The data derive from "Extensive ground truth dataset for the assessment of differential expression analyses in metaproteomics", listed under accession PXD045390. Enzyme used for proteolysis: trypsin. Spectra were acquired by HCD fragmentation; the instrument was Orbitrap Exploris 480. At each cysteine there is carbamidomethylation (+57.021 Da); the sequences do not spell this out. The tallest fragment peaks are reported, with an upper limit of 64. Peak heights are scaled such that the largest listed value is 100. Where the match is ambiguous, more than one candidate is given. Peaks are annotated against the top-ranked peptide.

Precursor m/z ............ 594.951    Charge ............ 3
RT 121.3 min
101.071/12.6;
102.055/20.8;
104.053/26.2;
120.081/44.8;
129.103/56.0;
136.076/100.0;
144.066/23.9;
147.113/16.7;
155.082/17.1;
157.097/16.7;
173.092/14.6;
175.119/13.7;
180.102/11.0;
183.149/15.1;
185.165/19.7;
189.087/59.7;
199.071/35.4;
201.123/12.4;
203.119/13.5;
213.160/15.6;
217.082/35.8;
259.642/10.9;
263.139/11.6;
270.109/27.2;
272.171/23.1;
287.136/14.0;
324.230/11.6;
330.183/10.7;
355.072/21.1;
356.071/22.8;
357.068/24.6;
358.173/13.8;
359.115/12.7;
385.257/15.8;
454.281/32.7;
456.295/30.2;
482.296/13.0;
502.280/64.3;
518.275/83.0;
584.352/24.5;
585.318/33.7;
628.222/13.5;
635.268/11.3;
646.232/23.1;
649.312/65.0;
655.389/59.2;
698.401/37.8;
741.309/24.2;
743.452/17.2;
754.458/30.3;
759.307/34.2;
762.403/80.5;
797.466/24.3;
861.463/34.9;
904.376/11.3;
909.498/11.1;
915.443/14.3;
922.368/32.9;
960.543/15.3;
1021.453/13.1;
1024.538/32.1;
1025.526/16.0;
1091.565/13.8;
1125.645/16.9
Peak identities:
* 518.275 = y4
* 259.642 = y4^2
* 649.312 = y5 +M
* 762.403 = y6 +L
* 861.463 = y7 +V
* 1024.538 = y8 +Y
* 217.082 = b2 +DT
* 646.232 = b7
* 759.307 = b8 +L
* 922.368 = b9 +Y
* 1021.453 = b10 +V
* 454.281 = y4-CH4SO
* 585.318 = y5-CH4SO
* 698.401 = y6-CH4SO
* 797.466 = y7-CH4SO
* 199.071 = b2-H2O
* 270.109 = b3-H2O
* 628.222 = b7-H2O
* 741.309 = b8-H2O
* 904.376 = b9-H2O
* 189.087 = a2
* 185.165 = int VL-CO
* 213.160 = int VL
* 263.139 = int YV
* 104.053 = imm. M
* 136.076 = imm. Y
First choice: DTAGDDALYVLMPM[Oxidation]RV (0.80); alternatively DTAGDDALYVLM[Oxidation]PMRV (0.05)
Neutral mass: 1781.831 Da
Further peaks fit a co-eluting peptide: ATNALSVEELVAQALPR (3+), giving b2 173.092, y1 175.119, y2 272.171, b3 287.136, b4 358.173, y3 385.257, y4 456.295, y5 584.352, y6 655.389, y7 754.458, b9 915.443